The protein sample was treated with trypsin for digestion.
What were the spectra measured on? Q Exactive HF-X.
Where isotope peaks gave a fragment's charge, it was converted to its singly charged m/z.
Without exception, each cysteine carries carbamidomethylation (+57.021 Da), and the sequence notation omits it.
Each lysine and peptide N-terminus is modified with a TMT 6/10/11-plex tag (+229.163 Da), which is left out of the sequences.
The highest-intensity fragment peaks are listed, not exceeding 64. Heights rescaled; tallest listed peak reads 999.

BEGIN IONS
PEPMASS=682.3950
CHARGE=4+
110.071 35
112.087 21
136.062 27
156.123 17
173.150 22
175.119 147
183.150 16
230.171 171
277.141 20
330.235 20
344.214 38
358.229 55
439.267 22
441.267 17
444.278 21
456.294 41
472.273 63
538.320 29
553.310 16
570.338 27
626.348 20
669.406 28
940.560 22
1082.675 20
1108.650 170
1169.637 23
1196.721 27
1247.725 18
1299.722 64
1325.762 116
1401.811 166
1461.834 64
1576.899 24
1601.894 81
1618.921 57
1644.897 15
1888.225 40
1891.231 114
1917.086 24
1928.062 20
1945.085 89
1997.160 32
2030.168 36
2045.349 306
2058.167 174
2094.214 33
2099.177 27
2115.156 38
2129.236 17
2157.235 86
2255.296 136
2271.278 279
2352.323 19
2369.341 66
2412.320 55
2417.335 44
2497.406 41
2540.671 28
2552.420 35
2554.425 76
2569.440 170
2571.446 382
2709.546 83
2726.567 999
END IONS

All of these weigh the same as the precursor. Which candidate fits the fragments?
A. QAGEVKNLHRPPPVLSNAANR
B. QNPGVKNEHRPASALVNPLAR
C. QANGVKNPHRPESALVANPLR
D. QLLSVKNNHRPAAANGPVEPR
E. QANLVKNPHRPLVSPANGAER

Option B.

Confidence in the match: confident, 99%
What each peak is: [(110.071, "H immonium"), (112.087, "R-NH3 immonium"), (175.119, "y1"), (230.171, "whole tag"), (330.235, "a1"), (358.229, "b1"), (439.267, "y4-NH3"), (444.278, "a2"), (456.294, "y4"), (472.273, "b2"), (553.310, "y5-NH3"), (570.338, "y5"), (626.348, "b4"), (669.406, "y6"), (940.560, "y9"), (1082.675, "b6"), (1108.650, "y11"), (1196.721, "b7"), (1247.725, "y12-NH3"), (1325.762, "b8"), (1401.811, "y13"), (1601.894, "b10-NH3"), (1618.921, "b10"), (1644.897, "y15"), (1917.086, "a14"), (1928.062, "b14-NH3"), (1945.085, "b14"), (2030.168, "a15"), (2058.167, "b15"), (2129.236, "a16"), (2157.235, "b16"), (2255.296, "y19"), (2271.278, "b17"), (2352.323, "y20-NH3"), (2369.341, "y20"), (2726.567, "prec")]